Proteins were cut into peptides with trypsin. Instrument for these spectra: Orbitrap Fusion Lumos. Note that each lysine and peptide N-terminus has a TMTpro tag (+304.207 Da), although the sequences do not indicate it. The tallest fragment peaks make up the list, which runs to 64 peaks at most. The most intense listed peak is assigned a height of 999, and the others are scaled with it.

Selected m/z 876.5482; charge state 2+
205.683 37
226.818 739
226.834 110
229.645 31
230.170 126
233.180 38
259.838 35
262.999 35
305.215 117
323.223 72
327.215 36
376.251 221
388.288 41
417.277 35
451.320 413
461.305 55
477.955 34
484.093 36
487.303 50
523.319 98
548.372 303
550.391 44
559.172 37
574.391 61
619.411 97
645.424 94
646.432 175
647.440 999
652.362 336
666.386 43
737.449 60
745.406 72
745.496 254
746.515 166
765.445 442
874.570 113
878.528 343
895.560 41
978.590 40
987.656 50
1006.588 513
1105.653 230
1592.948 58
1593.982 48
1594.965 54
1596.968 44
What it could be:
#1 AFELIQVPVK | very high
Chemical formula: C71[13C]14H140N14[15N]4O20
Calculated monoisotopic mass: 1751.0842 Da
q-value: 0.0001
Observed mass: 1751.082 Da
Residues the ladder does not order: none
Fragment matches: y(1) +K at 451.320; y(2) +V at 550.391; y(3) +P at 647.440; y(4) +V at 746.515; y(5) +Q at 874.570; y(6) +I at 987.656; b(1) +A at 376.251; b(2) +F at 523.319; b(3) +E at 652.362; b(4) +L at 765.445; b(5) +I at 878.528; b(6) +Q at 1006.588; b(7) +V at 1105.653; a(4) at 737.449; a(6) at 978.590; cleaved tag at 305.215